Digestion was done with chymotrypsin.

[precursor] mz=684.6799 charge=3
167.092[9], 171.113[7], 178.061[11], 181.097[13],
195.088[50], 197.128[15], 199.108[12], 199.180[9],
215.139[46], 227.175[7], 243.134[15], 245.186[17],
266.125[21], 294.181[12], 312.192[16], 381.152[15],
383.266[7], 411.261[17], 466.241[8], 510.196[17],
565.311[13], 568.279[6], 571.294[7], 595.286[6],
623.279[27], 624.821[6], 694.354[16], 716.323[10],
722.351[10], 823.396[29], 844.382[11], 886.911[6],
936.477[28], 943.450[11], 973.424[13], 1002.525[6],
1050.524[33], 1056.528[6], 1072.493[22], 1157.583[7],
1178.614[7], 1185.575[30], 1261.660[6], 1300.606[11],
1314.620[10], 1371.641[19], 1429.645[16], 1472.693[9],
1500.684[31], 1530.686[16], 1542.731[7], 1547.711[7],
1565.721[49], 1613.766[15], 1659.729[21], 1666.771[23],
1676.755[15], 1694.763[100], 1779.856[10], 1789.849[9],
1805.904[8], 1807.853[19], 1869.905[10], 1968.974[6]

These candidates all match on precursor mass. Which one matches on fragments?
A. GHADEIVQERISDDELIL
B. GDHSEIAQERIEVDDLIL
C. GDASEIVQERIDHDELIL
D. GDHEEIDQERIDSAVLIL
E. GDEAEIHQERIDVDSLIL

A: GHADEIVQERISDDELIL. The b and y ions that match come to 12 for A, 3 for B, 4 for C, 3 for D and 3 for E.

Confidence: 99%
Matched peaks: 1694.763 = b15 | 195.088 = b2 | 1565.721 = b14 | 623.279 = b6 | 1666.771 = a15 | 266.125 = b3 | 1807.853 = b16 | 510.196 = b5 | 245.186 = y2 | 694.354 = a7 | 381.152 = b4 | 1676.755 = b15-H2O | 722.351 = b7 | 1779.856 = a16 | 167.092 = a2 | 1789.849 = b16-H2O | 227.175 = y2-H2O | 1547.711 = b14-H2O | 624.821 = b11^2 | 595.286 = a6 | 568.279 = b10^2